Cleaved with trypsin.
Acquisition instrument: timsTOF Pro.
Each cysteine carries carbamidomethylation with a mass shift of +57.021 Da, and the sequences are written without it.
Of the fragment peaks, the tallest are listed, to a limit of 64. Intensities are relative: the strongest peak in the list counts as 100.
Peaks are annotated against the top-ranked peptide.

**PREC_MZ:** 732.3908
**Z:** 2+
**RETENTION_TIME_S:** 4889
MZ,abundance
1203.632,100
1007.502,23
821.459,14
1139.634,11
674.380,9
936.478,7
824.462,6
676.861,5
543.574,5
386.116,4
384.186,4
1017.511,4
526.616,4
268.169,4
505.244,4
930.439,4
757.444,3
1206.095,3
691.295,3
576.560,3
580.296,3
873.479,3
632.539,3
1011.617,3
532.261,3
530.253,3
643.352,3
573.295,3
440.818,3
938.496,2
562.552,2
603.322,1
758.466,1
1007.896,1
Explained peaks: internal PVADF at 530.25, b6 at 643.35, y6 at 674.38, y7 at 821.46, y8 at 936.48, y9 at 1007.50, y11-CH4SO at 1139.63, y11 at 1203.63
Ranking:
1) IFPVADFAPM[Oxidation]IVK [high]
Mods: oxidation on M10